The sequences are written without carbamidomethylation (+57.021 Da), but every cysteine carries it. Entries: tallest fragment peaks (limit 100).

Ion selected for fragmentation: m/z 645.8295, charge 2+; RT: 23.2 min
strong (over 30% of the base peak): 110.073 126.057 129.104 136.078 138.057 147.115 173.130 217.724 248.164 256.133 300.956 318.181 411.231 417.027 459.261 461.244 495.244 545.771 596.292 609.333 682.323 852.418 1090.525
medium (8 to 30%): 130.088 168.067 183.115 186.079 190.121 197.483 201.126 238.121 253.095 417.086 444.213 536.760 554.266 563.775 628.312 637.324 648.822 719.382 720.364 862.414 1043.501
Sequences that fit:
#1 VTTHDQPTYTK (99%)
Formula: C56H87N15O20 | Calculated mass: 1289.6252 Da | Precursor error: +14.9 ppm | Share of listed intensity explained: 59% | Backbone bonds with an ion: 9 of 10 | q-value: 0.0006 | Organism: Carnobacterium maltaromaticum | Neutral mass: 1289.644 Da
Identified fragments: 110.073 is imm H, 129.104 is y1-H2O, 130.088 is y1-NH3, 136.078 is imm Y, 147.115 is y1, 173.130 is a2, 183.115 is b2-H2O, 201.126 is b2, 248.164 is y2, 253.095 is int(HD), 411.231 is y3, 495.244 is y8 2+, 536.760 is y9-H2O 2+, 545.771 is y9 2+, 554.266 is b5, 563.775 is b10-H2O 2+, 596.292 is y10 2+, 609.333 is y5, 682.323 is b6, 719.382 is y6-H2O, 720.364 is y6-NH3, 852.418 is y7, 862.414 is b8-H2O, 1043.501 is b9, 1090.525 is y9

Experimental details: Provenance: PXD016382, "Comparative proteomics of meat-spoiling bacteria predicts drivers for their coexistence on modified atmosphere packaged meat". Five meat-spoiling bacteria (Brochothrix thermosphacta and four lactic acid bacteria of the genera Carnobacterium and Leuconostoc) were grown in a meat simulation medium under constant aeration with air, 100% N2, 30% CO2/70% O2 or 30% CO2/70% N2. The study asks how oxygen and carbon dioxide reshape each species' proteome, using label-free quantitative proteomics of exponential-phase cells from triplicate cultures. Sample conditions: material: bacterial cells; medium: meat simulation medium; time: exponential growth phase. Proteins were digested with trypsin. How were the spectra acquired? On Q Exactive HF-X, using HCD.